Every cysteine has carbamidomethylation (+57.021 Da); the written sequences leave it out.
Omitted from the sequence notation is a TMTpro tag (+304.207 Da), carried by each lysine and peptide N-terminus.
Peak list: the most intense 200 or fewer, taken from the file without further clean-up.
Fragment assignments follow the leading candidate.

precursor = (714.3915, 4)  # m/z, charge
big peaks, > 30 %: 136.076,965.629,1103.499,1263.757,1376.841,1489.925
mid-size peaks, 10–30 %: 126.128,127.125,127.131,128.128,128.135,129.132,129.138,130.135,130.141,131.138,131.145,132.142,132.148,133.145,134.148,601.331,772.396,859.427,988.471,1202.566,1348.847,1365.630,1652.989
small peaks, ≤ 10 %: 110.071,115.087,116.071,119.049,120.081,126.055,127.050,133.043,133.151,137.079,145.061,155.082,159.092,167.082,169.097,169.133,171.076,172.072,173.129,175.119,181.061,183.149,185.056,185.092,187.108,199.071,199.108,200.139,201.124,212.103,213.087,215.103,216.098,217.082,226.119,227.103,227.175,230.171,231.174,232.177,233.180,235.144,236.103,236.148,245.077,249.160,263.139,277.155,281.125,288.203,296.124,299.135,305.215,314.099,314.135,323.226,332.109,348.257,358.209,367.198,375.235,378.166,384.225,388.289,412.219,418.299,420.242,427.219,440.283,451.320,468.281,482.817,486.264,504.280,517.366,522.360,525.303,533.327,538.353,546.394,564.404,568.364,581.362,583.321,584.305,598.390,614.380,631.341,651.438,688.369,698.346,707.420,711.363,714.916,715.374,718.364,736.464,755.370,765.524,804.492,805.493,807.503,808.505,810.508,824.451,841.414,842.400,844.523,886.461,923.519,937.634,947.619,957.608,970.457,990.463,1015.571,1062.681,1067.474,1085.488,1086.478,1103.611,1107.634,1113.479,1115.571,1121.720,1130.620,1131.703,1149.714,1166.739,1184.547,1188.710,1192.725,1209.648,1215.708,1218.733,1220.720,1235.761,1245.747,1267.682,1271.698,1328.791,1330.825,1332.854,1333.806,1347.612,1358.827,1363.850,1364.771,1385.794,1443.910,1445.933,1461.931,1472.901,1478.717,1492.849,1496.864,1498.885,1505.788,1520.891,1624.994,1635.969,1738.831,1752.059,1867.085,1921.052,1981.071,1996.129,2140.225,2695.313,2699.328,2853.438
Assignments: 175.119 y1 +R; 288.203 y2 +I; 375.235 y3 +S; 504.280 y4 +E; 601.331 y5 +P; 772.396 y7 +GN; 859.427 y8 +S; 988.471 y9 +E; 1103.499 y10 +D; 1202.566 y11 +V; 1365.630 y12 +Y; 1478.717 y13 +L; 420.242 b1 +D; 533.327 b2 +L; 965.629 b3 +K; 1062.681 b4 +P; 1149.714 b5 +S; 1263.757 b6 +N; 1376.841 b7 +I; 1489.925 b8 +L; 1652.989 b9 +Y; 1752.059 b10 +V; 1867.085 b11 +D; 1996.129 b12 +E; 358.209 y3-NH3; 486.264 y4-H2O; 583.321 y5-H2O; 584.305 y5-NH3; 698.346 y6-NH3; 755.370 y7-NH3; 841.414 y8-H2O; 842.400 y8-NH3; 970.457 y9-H2O; 1085.488 y10-H2O; 1086.478 y10-NH3; 1184.547 y11-H2O; 1347.612 y12-H2O; 1209.648 y19-NH3++; 947.619 b3-H2O; 1131.703 b5-H2O; 1245.747 b6-H2O; 1358.827 b7-H2O; 1472.901 b8-NH3; 736.464 b8-H2O++; 1635.969 b9-NH3; 937.634 a3; 1121.720 a5; 1235.761 a6; 1348.847 a7; 1461.931 a8; 1624.994 a9; 127.050 int SG-H2O; 145.061 int SG; 167.082 int PS-H2O; 172.072 int GN; 173.129 int SI-CO; 185.092 int PS; 187.108 int VD-CO; 199.071 int ES-H2O; 199.108 int PE-CO; 201.124 int SI; 212.103 int NP; 215.103 int VD; 217.082 int ES; 227.103 int PE; 227.175 int IL; 235.144 int YV-CO; 245.077 int DE; 249.160 int LY-CO; 263.139 int YV; 277.155 int LY; 281.125 int PSN-H2O; 296.124 int PES-H2O; 299.135 int PSN; 314.099 int DES-H2O; 314.135 int PES; 332.109 int DES; 378.166 int YVD; 412.219 int PSNI; 427.219 int PESI; 525.303 int PSNIL; 546.394 int LK; 688.369 int PSNILY; 136.076 Y immonium; 305.215 intact tag; 126.128 tag reporter; 127.125 tag reporter; 127.131 tag reporter; 128.128 tag reporter; 128.135 tag reporter; 129.132 tag reporter; 129.138 tag reporter; 130.135 tag reporter; 130.141 tag reporter; 131.138 tag reporter; 131.145 tag reporter; 132.142 tag reporter; 132.148 tag reporter; 133.145 tag reporter; 133.151 tag reporter; 134.148 tag reporter; 137.079 Y immonium isotope; 236.148 int YV-CO isotope
Top candidate: DLKPSNILYVDESGNPESIR (confident)
Mods: only the fixed ones | Theoretical neutral mass: 2853.5369 Da | Error: -0.0 ppm | Intensity explained: 87% | Bond coverage: 18 of 19 | Organism: Rattus norvegicus | Residues the ladder does not order: G14-N15

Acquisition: Sample species: Rattus norvegicus. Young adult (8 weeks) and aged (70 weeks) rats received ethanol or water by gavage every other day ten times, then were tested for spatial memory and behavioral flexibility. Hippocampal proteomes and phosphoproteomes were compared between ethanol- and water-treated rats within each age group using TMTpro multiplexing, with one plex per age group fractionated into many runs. The sample: material: hippocampus; time: young adult (8 weeks old at start); tmt mix: ethanol gavage and water gavage rats; fraction: 2. For digestion, trypsin was used. Recorded on Q Exactive HF.